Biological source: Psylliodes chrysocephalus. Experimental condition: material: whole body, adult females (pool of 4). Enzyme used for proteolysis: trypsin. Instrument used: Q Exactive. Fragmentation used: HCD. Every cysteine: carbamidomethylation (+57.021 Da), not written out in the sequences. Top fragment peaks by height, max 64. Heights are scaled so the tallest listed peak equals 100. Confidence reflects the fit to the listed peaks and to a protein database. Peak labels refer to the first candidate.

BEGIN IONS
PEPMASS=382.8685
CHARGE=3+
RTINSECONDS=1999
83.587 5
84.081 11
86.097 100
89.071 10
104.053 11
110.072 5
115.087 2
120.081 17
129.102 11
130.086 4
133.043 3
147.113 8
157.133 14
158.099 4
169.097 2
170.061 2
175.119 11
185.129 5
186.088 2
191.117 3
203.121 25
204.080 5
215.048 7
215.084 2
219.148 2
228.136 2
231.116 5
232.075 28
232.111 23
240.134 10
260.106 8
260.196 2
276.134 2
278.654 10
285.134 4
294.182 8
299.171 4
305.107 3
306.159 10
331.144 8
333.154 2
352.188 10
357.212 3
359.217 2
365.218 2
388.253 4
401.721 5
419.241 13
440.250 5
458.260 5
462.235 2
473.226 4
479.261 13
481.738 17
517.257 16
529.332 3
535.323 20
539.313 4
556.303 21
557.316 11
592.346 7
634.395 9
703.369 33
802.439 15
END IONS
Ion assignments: 175.119 -> y1 +R | 306.159 -> y2 +M | 419.241 -> y3 +I | 556.303 -> y4 +H | 278.654 -> y4²⁺ | 703.369 -> y5 +F | 352.188 -> y5²⁺ | 802.439 -> y6 +V | 401.721 -> y6²⁺ | 481.738 -> y7²⁺ +C | 517.257 -> y8²⁺ +A | 185.129 -> b2 +IA | 473.226 -> y7-NH3²⁺ | 157.133 -> a2 | 204.080 -> int(AC-CO) | 232.075 -> int(AC) | 232.111 -> int(CV-CO) | 260.106 -> int(CV) | 285.134 -> int(FH) | 331.144 -> int(ACV) | 86.097 -> immonium L/I | 104.053 -> immonium M | 110.072 -> immonium H | 120.081 -> immonium F | 133.043 -> immonium C(cam)
Proposed peptide: IACVFHIMR
Confidence: firm, 99%
PTMs: only the fixed ones
Precursor mass error: -0.1 ppm
Matched intensity: 63%
Bonds covered: 8 of 8
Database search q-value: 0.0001
From protein: Vitellogenin (PSYICH_LOCUS4159, A0A9P0GA57)
Residues: 693-701
Protein's organism: Psylliodes chrysocephalus
Neutral mass: 1145.584 Da
Residues the ladder does not order: none
Likely also present: KLDTVINAFK, charge 3, m/z 383.56; its peaks: 147.113 -> y1 | 294.182 -> y2 | 357.212 -> b3 | 365.218 -> y3 | 458.260 -> b4 | 479.261 -> y4 | 592.346 -> y5